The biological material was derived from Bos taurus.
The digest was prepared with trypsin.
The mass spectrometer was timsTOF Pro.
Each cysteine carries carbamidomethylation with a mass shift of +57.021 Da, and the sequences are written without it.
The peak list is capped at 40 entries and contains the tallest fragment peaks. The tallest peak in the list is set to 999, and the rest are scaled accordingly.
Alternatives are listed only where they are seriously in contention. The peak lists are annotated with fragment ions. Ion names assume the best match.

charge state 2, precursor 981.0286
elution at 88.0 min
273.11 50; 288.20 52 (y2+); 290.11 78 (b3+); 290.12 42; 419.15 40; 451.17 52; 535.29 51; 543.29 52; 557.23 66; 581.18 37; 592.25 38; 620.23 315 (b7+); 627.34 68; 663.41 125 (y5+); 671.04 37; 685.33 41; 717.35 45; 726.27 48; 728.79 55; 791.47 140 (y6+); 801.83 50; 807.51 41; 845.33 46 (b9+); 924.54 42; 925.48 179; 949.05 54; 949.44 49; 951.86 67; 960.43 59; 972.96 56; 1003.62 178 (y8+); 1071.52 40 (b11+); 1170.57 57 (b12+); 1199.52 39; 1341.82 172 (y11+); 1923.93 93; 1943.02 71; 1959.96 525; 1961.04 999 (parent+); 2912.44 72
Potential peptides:
#1 M(ox)AASGGEPQILVQYLVLR (90%)
From protein: Putative peptidyl-tRNA hydrolase PTRHD1 (PTRHD1, Q3SZ85)
Neutral mass: 1960.043 Da